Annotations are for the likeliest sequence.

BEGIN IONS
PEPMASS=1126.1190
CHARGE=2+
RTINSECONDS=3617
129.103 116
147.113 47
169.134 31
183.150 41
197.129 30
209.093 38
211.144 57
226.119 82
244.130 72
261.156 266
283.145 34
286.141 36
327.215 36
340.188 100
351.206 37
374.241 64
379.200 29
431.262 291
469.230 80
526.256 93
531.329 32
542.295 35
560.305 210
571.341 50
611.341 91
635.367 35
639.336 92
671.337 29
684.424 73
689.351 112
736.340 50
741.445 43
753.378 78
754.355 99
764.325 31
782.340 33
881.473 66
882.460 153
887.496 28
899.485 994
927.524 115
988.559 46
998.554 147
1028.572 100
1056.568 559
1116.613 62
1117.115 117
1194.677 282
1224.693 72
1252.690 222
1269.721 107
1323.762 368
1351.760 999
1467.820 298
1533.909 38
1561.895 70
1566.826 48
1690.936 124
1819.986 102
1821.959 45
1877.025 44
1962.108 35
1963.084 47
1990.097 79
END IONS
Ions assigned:
147.11: y1 +K
261.16: y2 +N
374.24: y3 +L
431.26: y4 +G
560.31: y5 +E
689.35: y6 +E
899.49: y8 +PL
998.55: y9 +V
1194.68: y11 +PV
1566.83: y14 +GWE
129.10: y1-H2O
244.13: y2-NH3
542.30: y5-H2O
671.34: y6-H2O
881.47: y8-H2O
882.46: y8-NH3
340.19: internal PLE
469.23: internal PLEE
526.26: internal PLEEG
639.34: internal PLEEGL
Candidates, best first: {"KAKLMLGWEPVVPLEEGLNK": "90%"}
Modified residues: none
Calculated monoisotopic mass: 2250.2446 Da
Mass error: -9.4 ppm
Explained intensity: 41%
Species: Homo sapiens

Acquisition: Sample origin: Homo sapiens. Digestion of the proteins employed trypsin. Fragmentation | HCD.